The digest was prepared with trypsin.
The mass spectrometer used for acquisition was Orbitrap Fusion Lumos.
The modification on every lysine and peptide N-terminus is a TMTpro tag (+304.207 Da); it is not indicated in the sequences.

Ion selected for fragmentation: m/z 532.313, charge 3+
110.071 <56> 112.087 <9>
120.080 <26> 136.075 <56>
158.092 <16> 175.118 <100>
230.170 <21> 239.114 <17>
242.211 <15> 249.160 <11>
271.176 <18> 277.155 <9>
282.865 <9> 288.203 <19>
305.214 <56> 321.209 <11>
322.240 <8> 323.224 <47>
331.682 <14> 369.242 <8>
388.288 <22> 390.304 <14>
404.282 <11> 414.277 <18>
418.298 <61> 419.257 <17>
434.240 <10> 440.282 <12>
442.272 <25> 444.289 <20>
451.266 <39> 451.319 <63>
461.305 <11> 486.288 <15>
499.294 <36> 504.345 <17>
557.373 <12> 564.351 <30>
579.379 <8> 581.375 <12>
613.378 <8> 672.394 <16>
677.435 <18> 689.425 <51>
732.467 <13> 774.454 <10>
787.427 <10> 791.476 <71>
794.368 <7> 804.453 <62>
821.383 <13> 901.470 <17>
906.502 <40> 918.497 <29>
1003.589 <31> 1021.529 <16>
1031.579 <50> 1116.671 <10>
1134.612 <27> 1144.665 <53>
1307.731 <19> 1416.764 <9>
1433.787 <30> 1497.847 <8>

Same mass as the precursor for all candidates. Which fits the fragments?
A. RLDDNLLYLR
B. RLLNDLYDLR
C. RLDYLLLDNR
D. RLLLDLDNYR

A fits best. Matching the b and y ions to the spectrum gives 15 for A, 5 for B, 5 for C and 3 for D.

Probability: 99%
Ion assignments: {"175.118": "y1", "791.476": "y6", "804.453": "b4", "305.214": "cleaved tag", "136.075": "imm(Y)", "1144.665": "b7", "689.425": "b3", "1031.579": "b6", "906.502": "y7", "451.266": "y3", "1003.589": "a6", "564.351": "y4", "918.497": "b5", "1134.612": "y9", "1307.731": "b8", "288.203": "y2", "271.176": "y2-NH3", "677.435": "y5", "901.470": "b5-NH3", "158.092": "y1-NH3", "1021.529": "y8", "672.394": "b3-NH3", "557.373": "b2-NH3", "249.160": "internal-LY-CO", "434.240": "y3-NH3", "774.454": "y6-NH3", "787.427": "b4-NH3", "1116.671": "a7", "112.087": "imm(R-NH3)", "277.155": "internal-LY"}